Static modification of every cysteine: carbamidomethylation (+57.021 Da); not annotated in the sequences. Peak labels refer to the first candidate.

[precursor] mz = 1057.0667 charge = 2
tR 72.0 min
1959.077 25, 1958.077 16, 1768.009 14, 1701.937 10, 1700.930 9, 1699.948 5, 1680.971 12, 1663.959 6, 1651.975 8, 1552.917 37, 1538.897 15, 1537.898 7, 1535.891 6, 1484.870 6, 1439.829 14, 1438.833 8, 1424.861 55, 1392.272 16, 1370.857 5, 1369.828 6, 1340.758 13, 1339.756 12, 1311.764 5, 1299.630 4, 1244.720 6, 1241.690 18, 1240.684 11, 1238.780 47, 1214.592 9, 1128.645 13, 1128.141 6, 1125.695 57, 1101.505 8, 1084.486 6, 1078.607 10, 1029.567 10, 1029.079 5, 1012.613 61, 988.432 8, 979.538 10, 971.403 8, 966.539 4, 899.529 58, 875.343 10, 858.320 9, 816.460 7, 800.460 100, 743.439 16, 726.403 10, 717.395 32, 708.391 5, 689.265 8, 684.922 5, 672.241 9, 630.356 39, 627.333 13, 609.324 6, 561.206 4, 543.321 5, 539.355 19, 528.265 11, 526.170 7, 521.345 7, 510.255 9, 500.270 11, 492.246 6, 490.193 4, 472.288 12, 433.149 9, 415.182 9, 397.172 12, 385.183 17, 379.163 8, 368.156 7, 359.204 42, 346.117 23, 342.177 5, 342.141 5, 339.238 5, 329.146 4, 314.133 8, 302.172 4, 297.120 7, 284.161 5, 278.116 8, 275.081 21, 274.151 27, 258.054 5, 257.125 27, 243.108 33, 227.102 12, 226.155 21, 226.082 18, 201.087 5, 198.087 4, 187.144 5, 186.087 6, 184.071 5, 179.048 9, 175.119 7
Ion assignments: 175.12 y1; 186.09 int. NA; 257.13 int. QQ; 258.05 b2-NH3; 275.08 b2; 342.18 y3-NH3; 346.12 b3; 359.20 y3; 433.15 b4; 472.29 y4; 543.32 y5; 561.21 b5; 630.36 y6; 672.24 b6-NH3; 689.27 b6; 743.44 y7; 800.46 y8; 858.32 b7-NH3; 875.34 b7; 899.53 y9; 971.40 b8-NH3; 988.43 b8; 1012.61 y10; 1084.49 b9-NH3; 1101.51 b9; 1125.70 y11; 1214.59 b10; 1238.78 y12; 1424.86 y13; 1535.89 y14-NH3; 1552.92 y14; 1663.96 y15-NH3; 1680.97 y15; 1768.01 y16
Candidate sequences:
#1 CNASQQWLLLVGISALPSR 0.99
Elemental formula: C93H153N27O27S
Monoisotopic mass: 2112.1150 Da
Error: +1.8 ppm
Share of listed intensity explained: 53%
Cleavages seen: 16 of 18
Organism: Drosophila melanogaster

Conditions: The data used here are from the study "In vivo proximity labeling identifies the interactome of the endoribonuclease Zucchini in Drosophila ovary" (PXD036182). The analysed material came from Drosophila melanogaster. Sample conditions: material: ovary; extract: streptavidin-enriched biotinylated peptides. The protein sample was treated with trypsin for digestion. The spectra come from Orbitrap Eclipse, and fragmentation was by HCD.